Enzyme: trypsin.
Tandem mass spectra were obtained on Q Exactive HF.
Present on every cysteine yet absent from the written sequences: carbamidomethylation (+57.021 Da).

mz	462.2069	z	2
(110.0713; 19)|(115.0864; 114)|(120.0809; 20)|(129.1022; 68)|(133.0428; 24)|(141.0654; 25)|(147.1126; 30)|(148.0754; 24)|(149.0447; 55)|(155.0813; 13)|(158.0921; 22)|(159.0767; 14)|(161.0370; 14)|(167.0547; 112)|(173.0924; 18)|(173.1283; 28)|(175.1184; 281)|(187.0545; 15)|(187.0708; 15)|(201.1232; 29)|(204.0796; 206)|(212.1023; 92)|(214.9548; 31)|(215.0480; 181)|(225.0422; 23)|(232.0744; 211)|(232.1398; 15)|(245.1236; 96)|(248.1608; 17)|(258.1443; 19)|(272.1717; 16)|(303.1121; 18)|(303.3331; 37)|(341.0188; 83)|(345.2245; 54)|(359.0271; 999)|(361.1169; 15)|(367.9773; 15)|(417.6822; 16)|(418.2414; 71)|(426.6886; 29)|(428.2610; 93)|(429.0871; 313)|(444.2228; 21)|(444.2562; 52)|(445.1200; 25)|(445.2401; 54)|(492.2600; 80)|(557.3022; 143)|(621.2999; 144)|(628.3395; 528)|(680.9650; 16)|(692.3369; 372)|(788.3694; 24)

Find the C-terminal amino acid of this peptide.
It is arginine (R).

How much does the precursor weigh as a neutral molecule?
Using (m/z − 1.00728) × 2, the mass is 922.399 Da.

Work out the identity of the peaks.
[(175.1184, "y(1) +R"), (345.2245, "y(3) +GI"), (492.2600, "y(4) +M(ox)"), (621.2999, "y(5) +E"), (692.3369, "y(6) +A"), (426.6886, "y(7)++ +C"), (232.0744, "b(2) +AC"), (303.1121, "b(3) +A"), (158.0921, "y(1)-NH3"), (428.2610, "y(4)-CH4SO"), (557.3022, "y(5)-CH4SO"), (628.3395, "y(6)-CH4SO"), (788.3694, "y(7)-CH4SO"), (417.6822, "y(7)-H2O++"), (204.0796, "a(2)"), (361.1169, "int. CAE"), (133.0428, "Imm-C(cam)")]

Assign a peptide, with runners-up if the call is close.
ACAEM(ox)GIR
ID confidence: very high

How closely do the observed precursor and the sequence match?
Theory gives m/z 462.2073; the error is then -0.9 ppm.